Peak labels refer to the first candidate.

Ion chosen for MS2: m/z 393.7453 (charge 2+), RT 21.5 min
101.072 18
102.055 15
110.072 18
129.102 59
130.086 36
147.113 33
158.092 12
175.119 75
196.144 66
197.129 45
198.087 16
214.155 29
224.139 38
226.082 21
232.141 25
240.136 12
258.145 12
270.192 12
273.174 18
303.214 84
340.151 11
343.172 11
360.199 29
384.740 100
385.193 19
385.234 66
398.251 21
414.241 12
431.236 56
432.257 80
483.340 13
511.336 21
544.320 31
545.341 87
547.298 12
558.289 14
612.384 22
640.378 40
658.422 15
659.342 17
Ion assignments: precursor-H2O(2+) = 384.740; y4 = 545.341; precursor-NH3(2+) = 385.234; y1-H2O = 129.102; b6 = 640.378; b3-H2O = 224.139; y1-NH3 = 130.086; y1 = 147.113; a3 = 214.155; a6 = 612.384; b4 = 398.251; b5 = 511.336; y4(2+) = 273.174; a2 = 101.072; y5 = 658.422; immonium E = 102.055; a5 = 483.340; y2-H2O = 258.145; internal IR = 270.192
Assignment: GAIRIEK [very strong, 98%]
Monoisotopic mass: 785.4759 Da | Error: +0.1 ppm | Matched intensity: 50% | Bond coverage: 5 of 6 | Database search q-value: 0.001 | Order taken from the database: G1-A2

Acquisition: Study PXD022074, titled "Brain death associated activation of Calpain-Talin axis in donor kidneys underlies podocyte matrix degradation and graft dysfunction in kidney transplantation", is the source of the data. Sample: Homo sapiens. Recorded for this sample: run type: fraction series; material: kidney cortex biopsy, pooled; fraction: gel slice 07. The digestion used trypsin. Spectra from Q Exactive HF.